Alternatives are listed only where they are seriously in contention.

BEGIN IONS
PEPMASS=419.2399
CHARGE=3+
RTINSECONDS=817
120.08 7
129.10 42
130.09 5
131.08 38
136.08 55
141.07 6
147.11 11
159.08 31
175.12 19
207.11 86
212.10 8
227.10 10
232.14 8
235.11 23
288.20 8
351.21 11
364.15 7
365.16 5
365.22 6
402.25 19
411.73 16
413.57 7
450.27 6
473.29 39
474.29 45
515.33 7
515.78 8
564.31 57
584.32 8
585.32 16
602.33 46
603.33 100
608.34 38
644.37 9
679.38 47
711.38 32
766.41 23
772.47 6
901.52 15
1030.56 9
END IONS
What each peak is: 175.12 = y1, 288.20 = y2, 413.57 = prec-NH3^3+, 515.33 = y4, 515.78 = y8^2+, 564.31 = y9^2+, 644.37 = y5, 772.47 = y6, 901.52 = y7, 1030.56 = y8
Call: KPEEKENLLR
Confidence in the match: secure, 98%
Modifications: none | Chemical formula: C54H94N16O18 | Theoretical neutral mass: 1254.6932 Da | Intensity explained: 15% | Backbone bonds with an ion: 8 of 9 | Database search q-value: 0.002 | Source protein: Succinate dehydrogenase / fumarate reductase flavoprotein subunit (SAMN02745219_03089, A0A1M6L904) | Position in protein: 29-38 | Neutral mass: 1254.698 Da

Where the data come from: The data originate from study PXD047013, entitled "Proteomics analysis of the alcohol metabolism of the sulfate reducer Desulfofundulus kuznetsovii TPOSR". Sample organism: Desulfofundulus sp. TPOSR. Conditions of this sample: strain: TPOSR (DSM 110707); genome: GCF_011393055.1; material: cells; treatment: lactate (20 mM) as electron donor; time: mid-exponential phase. The sample was digested using trypsin. Mass spectrometer: Orbitrap Exploris 480. Fragmentation method: HCD.